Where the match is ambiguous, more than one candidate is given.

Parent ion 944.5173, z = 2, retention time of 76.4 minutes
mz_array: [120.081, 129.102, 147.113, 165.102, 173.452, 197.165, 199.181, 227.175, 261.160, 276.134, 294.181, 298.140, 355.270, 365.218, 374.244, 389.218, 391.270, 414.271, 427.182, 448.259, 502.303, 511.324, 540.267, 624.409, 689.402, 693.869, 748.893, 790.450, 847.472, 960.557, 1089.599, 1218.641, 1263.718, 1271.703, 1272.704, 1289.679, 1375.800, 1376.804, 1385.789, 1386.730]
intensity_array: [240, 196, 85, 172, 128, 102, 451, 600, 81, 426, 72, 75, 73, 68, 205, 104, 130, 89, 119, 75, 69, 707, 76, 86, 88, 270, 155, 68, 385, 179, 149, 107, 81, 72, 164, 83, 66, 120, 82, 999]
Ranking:
* IIFQPAEEIGTGALAMVK	99%
Mods: none
Formula: C86H142N20O25S
Precursor mass error: +1.3 ppm
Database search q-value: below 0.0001
From protein: Amidohydrolase (SMUL_2977, A0AA86DZC7)
Location: 114-131
Precursor neutral mass: 1887.020 Da
Stretches of unproven order: G12-L14, A15-V17
Labelled peaks: 120.081 = imm(F) | 129.102 = y1-H2O | 147.113 = y1 | 199.181 = a2 | 227.175 = b2 | 261.160 = internal IF | 276.134 = internal FQ | 298.140 = internal PAE | 374.244 = b3 | 389.218 = internal IFQ | 427.182 = internal PAEE | 448.259 = y4 | 502.303 = b4 | 540.267 = internal PAEEI | 689.402 = y7 | 693.869 = y14++ | 748.893 = y15-H2O++ | 790.450 = y8 | 847.472 = y9 | 960.557 = y10 | 1089.599 = y11 | 1218.641 = y12 | 1289.679 = y13 | 1386.730 = y14
Likely co-fragmented peptide: KIIFLSADAFGVLPPVAK, charge 2, m/z 943.56; its peaks: 355.270 = b3 | 414.271 = y4 | 511.324 = y5 | 624.409 = y6 | 1271.703 = y13 | 1375.800 = b13

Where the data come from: Species in the dataset: Sulfurospirillum multivorans and Sulfurospirillum cavolei NBRC 109482. The sample: material: cells; extract: crude extract, short SDS gel cleanup. Proteolysis was carried out with trypsin. The fragmentation method was HCD, and the measurements were made on Orbitrap Fusion.